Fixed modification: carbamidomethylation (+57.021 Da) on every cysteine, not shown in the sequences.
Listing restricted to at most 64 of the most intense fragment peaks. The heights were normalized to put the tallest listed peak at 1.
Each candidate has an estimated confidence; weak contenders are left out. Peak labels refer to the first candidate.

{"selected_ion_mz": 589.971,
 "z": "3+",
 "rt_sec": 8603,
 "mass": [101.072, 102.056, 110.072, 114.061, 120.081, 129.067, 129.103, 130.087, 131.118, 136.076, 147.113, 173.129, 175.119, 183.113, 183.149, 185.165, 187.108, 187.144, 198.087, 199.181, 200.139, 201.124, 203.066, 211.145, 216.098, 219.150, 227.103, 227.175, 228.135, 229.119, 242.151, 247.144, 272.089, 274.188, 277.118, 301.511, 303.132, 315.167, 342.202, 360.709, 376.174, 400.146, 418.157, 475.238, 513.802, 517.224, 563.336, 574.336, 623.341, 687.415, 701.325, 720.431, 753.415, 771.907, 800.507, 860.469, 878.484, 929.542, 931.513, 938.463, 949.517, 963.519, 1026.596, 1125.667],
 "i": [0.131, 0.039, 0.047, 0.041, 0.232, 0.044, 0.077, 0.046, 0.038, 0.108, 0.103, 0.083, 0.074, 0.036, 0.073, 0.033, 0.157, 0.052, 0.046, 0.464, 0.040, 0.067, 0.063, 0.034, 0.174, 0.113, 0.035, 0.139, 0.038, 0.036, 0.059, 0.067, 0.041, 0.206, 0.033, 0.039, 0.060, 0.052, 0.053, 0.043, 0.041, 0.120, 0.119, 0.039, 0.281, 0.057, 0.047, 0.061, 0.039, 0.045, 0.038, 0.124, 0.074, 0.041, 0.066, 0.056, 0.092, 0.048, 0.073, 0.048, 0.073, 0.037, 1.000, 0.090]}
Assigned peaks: 101.072 = Imm-Q; 102.056 = Imm-E; 120.081 = Imm-F; 129.103 = y1-H2O; 130.087 = y1-NH3; 147.113 = y1; 173.129 = y3++; 219.150 = a2; 247.144 = b2; 360.709 = y6++; 623.341 = y12-H2O++; 860.469 = y8-H2O; 878.484 = y8; 931.513 = y9-H2O; 949.517 = y9
Interpretation: VFEESQVAGTPMFVVK - 85%
Mods: none | Chemical formula: C81H126N18O24S | Matched intensity: 21% | Bonds covered: 6 of 15 | Peptide ends: one end was not made by the enzyme | Order not shown by the fragments: V1-F2, E3-V7, G9-T10, P11-F13

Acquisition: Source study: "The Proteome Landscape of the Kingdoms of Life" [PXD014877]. Recorded for this sample: organism: Gallus gallus; fraction: high-pH fraction 7. Protein cleavage by trypsin. Mass spectrometer Q Exactive, fragmentation HCD.